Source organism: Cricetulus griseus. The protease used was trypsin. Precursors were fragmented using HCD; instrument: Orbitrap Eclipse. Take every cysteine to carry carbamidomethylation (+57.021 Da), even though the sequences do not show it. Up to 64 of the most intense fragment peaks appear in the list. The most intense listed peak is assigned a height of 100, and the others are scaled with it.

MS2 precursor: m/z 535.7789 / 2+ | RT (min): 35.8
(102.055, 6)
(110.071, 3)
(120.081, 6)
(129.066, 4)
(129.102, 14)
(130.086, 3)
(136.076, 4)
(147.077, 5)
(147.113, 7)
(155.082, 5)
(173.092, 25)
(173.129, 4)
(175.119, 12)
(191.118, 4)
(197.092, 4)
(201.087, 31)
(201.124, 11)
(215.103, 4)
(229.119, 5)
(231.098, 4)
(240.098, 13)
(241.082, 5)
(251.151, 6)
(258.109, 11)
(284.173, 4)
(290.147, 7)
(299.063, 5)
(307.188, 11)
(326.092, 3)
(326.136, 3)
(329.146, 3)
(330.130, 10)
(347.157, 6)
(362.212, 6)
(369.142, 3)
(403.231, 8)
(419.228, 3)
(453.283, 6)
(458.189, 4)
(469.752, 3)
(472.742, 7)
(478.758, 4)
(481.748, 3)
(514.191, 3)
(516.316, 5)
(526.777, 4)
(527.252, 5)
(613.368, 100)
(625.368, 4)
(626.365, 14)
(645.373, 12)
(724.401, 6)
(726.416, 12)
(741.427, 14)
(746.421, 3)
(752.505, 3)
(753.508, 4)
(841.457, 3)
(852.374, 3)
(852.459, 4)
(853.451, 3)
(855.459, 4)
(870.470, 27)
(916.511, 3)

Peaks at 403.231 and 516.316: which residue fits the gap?
The observed gap, 113.085, agrees with the residue mass of leucine or isoleucine (L/I), 113.084.

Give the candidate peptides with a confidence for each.
AEEQPLLDR (high)

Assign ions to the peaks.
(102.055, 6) immonium E
(110.071, 3) unassigned
(120.081, 6) unassigned
(129.066, 4) unassigned
(129.102, 14) unassigned
(130.086, 3) unassigned
(136.076, 4) unassigned
(147.077, 5) unassigned
(147.113, 7) unassigned
(155.082, 5) unassigned
(173.092, 25) a2+
(173.129, 4) unassigned
(175.119, 12) y1+
(191.118, 4) unassigned
(197.092, 4) unassigned
(201.087, 31) b2+
(201.124, 11) internal LD-CO
(215.103, 4) unassigned
(229.119, 5) internal LD
(231.098, 4) unassigned
(240.098, 13) internal EQ-H2O
(241.082, 5) unassigned
(251.151, 6) unassigned
(258.109, 11) internal EQ
(284.173, 4) unassigned
(290.147, 7) y2+
(299.063, 5) unassigned
(307.188, 11) y5++
(326.092, 3) unassigned
(326.136, 3) unassigned
(329.146, 3) unassigned
(330.130, 10) b3+
(347.157, 6) unassigned
(362.212, 6) y6-H2O++
(369.142, 3) unassigned
(403.231, 8) y3+
(419.228, 3) unassigned
(453.283, 6) unassigned
(458.189, 4) b4+
(469.752, 3) unassigned
(472.742, 7) unassigned
(478.758, 4) unassigned
(481.748, 3) unassigned
(514.191, 3) unassigned
(516.316, 5) y4+
(526.777, 4) precursor-H2O++
(527.252, 5) unassigned
(613.368, 100) y5+
(625.368, 4) unassigned
(626.365, 14) unassigned
(645.373, 12) unassigned
(724.401, 6) y6-NH3+
(726.416, 12) unassigned
(741.427, 14) y6+
(746.421, 3) unassigned
(752.505, 3) unassigned
(753.508, 4) unassigned
(841.457, 3) unassigned
(852.374, 3) unassigned
(852.459, 4) y7-H2O+
(853.451, 3) y7-NH3+
(855.459, 4) unassigned
(870.470, 27) y7+
(916.511, 3) unassigned

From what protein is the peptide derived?
SUN domain-containing protein 1 isoform 1 (H671_4g13330, A0A061I791), residues 1368 to 1376; number of other genes with the same peptide: 2.

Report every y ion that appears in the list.
y1, y2, y3, y4, y5, y6 and y7.

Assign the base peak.
m/z 613.368 is y5+: the last 5 residues (PLLDR), charge 1+.